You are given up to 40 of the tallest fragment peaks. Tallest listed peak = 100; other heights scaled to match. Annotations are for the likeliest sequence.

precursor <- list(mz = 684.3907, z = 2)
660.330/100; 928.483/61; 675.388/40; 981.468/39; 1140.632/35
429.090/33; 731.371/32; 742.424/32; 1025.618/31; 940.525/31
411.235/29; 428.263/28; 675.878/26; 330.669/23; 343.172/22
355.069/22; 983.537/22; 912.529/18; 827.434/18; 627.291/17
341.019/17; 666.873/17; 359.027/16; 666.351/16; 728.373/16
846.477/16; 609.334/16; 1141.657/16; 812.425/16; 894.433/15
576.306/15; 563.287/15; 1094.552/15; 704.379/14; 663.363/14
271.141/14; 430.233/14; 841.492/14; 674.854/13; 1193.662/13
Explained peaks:
* 343.172 = b3
* 411.235 = y4-NH3
* 428.263 = y4
* 609.334 = b6-NH3
* 675.388 = precursor-H2O 2+
* 675.878 = precursor-NH3 2+
* 742.424 = y7
* 827.434 = b8
* 841.492 = y8
* 912.529 = a9
* 940.525 = b9
* 1025.618 = y10
* 1140.632 = y11
* 1193.662 = b12
Best hit: ARDALVSNIPVGR
Confidence in the match: 99%
Runners-up: n/a
Chemical formula: C58H102N20O18; Calculated monoisotopic mass: 1366.7681 Da; Cleavages seen: 7 of 12; Observed mass: 1366.767 Da
Likely co-fragmented peptide: VPPPKNEPVLSYAPGTTER, 3+, precursor 684.70. Ions: y6 660.330, y7 731.371, y8 894.433, y9 981.468, y10 1094.552

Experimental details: The sample was taken from Myxococcus xanthus DK 1622. Protein digestion was performed with trypsin. Setup: Orbitrap Exploris 480, HCD.